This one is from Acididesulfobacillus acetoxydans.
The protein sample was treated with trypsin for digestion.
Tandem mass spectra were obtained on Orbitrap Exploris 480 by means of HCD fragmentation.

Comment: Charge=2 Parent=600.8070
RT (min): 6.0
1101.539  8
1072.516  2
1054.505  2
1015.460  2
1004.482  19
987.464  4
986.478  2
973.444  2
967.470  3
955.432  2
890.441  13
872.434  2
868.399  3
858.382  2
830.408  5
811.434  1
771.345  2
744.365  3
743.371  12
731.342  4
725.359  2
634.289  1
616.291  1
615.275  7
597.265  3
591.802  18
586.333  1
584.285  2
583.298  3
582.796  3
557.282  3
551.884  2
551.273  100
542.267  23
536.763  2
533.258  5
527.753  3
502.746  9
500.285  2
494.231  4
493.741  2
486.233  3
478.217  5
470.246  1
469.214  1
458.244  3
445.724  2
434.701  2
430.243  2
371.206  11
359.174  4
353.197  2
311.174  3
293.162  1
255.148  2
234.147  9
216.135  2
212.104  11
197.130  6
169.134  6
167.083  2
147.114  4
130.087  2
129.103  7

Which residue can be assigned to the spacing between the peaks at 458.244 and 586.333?
A residue mass of 128.095, that of lysine (K), matches the observed gap of 128.089.

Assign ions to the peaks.
147.114 y1; 234.147 y2; 371.206 y3; 486.233 y4; 615.275 y5; 743.371 y6; 890.441 y7; 445.724 y7 2+; 1004.482 y8; 502.746 y8 2+; 1101.539 y9; 551.273 y9 2+; 197.130 b2; 311.174 b3; 458.244 b4; 586.333 b5; 830.408 b7; 967.470 b8; 1054.505 b9; 527.753 b9 2+; 129.103 y1-H2O; 130.087 y1-NH3; 216.135 y2-H2O; 353.197 y3-H2O; 597.265 y5-H2O; 725.359 y6-H2O; 872.434 y7-H2O; 986.478 y8-H2O; 987.464 y8-NH3; 493.741 y8-H2O 2+; 494.231 y8-NH3 2+; 542.267 y9-H2O 2+; 293.162 b3-H2O; 169.134 a2; 591.802 precursor-H2O 2+; 212.104 int. PN; 359.174 int. PNF; 731.342 int. PNFKED

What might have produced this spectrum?
VPNFKEDHSK
How sure: confident, 99%
Not ruled out: n/a

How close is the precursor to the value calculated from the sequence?
Error +5.0 ppm vs. calculated m/z 600.8040.

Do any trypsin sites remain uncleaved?
The chain stayed uncut after K5, which makes 1.